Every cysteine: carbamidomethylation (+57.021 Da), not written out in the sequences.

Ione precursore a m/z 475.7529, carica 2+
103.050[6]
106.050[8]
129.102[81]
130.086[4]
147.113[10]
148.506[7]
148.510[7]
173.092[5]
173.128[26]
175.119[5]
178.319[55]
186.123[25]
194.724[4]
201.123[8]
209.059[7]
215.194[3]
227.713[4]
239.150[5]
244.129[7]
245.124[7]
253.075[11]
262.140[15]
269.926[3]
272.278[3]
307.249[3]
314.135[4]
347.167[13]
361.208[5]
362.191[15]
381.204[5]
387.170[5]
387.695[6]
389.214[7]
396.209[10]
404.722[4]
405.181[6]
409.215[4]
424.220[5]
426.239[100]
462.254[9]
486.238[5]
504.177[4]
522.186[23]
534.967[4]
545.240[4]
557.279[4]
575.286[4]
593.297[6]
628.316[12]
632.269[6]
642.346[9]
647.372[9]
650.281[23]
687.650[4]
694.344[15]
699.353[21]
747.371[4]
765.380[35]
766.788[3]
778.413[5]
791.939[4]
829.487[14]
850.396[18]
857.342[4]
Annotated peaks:
| m/z | ion |
|---|---|
| 147.113 | y1 +K |
| 262.140 | y2 +D |
| 361.208 | y3 +V |
| 462.254 | y4 +T |
| 593.297 | y5 +M |
| 694.344 | y6 +T |
| 765.380 | y7 +A |
| 186.123 | b2 +GK |
| 129.102 | y1-H2O |
| 130.086 | y1-NH3 |
| 244.129 | y2-H2O |
| 575.286 | y5-H2O |
| 747.371 | y7-H2O |
| 239.150 | b3-H2O |
| 405.181 | int(ATMT) |
Best hit: GKATMTVDK, 0.99
PTMs: none | Elemental formula: C39H71N11O14S | Calculated monoisotopic mass: 949.4903 Da | Mass error: +1.0 ppm | Neutral mass: 949.491 Da

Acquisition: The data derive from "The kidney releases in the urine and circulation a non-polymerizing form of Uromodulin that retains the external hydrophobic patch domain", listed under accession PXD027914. Sample from Homo sapiens. Sample details: method: Orbitrap Fusion Lumos, trypsin digest, EThcD. The enzyme used for digestion was trypsin. Fragment ions were generated by HCD.